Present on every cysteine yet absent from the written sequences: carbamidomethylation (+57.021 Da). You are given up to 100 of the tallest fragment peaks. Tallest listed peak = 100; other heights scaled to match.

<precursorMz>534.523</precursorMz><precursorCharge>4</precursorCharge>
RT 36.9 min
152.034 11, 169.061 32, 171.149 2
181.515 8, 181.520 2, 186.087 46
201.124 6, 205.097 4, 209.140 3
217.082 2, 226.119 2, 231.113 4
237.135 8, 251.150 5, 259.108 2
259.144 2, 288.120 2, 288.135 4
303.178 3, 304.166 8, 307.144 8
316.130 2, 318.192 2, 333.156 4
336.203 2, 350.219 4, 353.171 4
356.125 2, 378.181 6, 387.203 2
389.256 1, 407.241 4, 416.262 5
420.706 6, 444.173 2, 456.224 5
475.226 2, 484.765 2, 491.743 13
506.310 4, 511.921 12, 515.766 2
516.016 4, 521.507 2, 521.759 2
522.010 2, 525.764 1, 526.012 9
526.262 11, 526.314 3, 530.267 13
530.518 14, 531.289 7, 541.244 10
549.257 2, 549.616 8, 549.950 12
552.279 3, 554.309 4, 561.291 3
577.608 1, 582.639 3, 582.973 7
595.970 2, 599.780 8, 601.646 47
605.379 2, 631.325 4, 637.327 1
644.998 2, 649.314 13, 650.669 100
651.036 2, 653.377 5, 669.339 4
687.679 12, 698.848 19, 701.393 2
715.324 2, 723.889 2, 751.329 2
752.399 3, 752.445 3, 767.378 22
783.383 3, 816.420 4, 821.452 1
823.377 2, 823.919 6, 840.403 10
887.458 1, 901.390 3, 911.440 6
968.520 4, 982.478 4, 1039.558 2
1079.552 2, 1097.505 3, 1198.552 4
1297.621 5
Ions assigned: y2 307.14, y3 378.18, y4 541.24, y5 669.34, y6 783.38, y7 840.40, y7²⁺ 420.71, y8 911.44, y8²⁺ 456.22, y9 982.48, y9²⁺ 491.74, y10 1097.51, y10²⁺ 549.26, y11 1198.55, y11²⁺ 599.78, y12 1297.62, y12²⁺ 649.31, y13²⁺ 698.85, y14²⁺ 767.38, y14³⁺ 511.92, y15²⁺ 823.92, y15³⁺ 549.62, y16³⁺ 582.64, y17³⁺ 601.65, y18³⁺ 650.67, b2 186.09, b3 333.16, y7-NH3 823.38, b2-NH3 169.06, b3-NH3 316.13, prec-NH3⁴⁺ 530.27, internal-VT 201.12, internal-FG 205.10, internal-HV-CO 209.14, internal-TD 217.08, internal-HV 237.14, internal-IH 251.15, internal-TDA 288.12, internal-FGV 304.17, internal-HVV 336.20, internal-VIH 350.22, internal-GVIH 407.24, prec-NH3⁴⁺+i 530.52, y15³⁺+i 549.95
Match: GQFGVIHVVTDAAGNKYACK
ID confidence: confident
Modified residues: only the fixed ones
Elemental formula: C94H147N27O28S
Explained intensity: 73%
Source protein: Uncharacterized protein (CHLRE_01g009500v5, A0A2K3E5B6)
Position in protein: 63-82
Precursor neutral mass: 2134.063 Da
Order taken from the database: G1-Q2, C19-K20

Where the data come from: The analysed material came from Chlamydomonas reinhardtii. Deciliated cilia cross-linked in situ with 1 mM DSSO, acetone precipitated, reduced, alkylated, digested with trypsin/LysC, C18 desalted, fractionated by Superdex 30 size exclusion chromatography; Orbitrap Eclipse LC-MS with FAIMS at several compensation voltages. Sample details: strain: CC-4422 (dhc1b-3, mt+); genotype: dhc1b-3 temperature-sensitive dynein-2 heavy chain mutant; material: cilia; treatment: 34 °C for 10 hours, in situ DSSO cross-linking; medium: Tris-acetate-phosphate (TAP); extract: DSSO cross-linked peptides, size exclusion chromatography fraction; fraction: SEC C4. The digest was prepared with trypsin. These spectra were measured on Orbitrap Eclipse.